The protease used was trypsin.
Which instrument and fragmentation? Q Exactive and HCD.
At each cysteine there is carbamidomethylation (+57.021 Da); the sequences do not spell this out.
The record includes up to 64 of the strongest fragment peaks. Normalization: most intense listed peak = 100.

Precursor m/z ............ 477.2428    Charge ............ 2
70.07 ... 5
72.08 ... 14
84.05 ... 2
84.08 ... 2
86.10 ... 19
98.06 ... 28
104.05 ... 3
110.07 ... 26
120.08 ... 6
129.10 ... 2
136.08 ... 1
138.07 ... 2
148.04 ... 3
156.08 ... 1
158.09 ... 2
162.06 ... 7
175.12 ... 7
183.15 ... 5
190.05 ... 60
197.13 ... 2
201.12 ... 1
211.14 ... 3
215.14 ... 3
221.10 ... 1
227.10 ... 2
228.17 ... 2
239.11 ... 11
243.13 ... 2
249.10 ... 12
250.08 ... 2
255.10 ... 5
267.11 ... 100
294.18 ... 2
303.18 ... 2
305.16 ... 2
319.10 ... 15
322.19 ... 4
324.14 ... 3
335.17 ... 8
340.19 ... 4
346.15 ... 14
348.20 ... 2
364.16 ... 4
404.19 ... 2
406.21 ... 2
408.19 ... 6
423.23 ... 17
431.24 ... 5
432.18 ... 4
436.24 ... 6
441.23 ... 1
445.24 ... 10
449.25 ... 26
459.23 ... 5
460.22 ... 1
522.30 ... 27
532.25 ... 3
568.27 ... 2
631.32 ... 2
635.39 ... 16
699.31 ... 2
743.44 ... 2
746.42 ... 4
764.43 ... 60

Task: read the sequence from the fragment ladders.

Precursor at m/z 477.2428 and 2+, hence neutral mass 952.471 Da.

The y ions, taken from the C-terminus, build up from water plus a proton (19.018):
y1 175.12: +156.10 = R
y2 322.19: +147.07 = F
y3 423.23: +101.04 = T
y4 522.30: +99.07 = V
y5 635.39: +113.09 = L/I
y6 764.43: +129.04 = E
How far from the last y ion to MH+? 189.05 = M(+15.99) with the terminal +42.01

b ladder as read from the N-terminus, with a proton (1.007) as the base:
b1 190.05: +189.04 = M(+15.99) with the terminal +42.01
b2 319.10: +129.05 = E
b3 432.18: +113.08 = L/I

The spectrum is assigned to (ac)-M(ox)ELVTFR, calculated mass 952.469 Da. The mass differences alone cannot distinguish L from I.

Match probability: 99%
Labelled peaks:
764.43 → y6
190.05 → b1
522.30 → y4
86.10 → imm(L/I)
423.23 → y3
635.39 → y5
319.10 → b2
72.08 → imm(V)
445.24 → parent-CH4SO 2+
175.12 → y1
162.06 → a1
120.08 → imm(F)
255.10 → b2-CH4SO
432.18 → b3
322.19 → y2
746.42 → y6-H2O
104.05 → imm(M)
215.14 → int. EL-CO
404.19 → a3
406.21 → y3-NH3
84.05 → imm(E-H2O)
243.13 → int. EL
158.09 → y1-NH3
305.16 → y2-NH3
201.12 → int. VT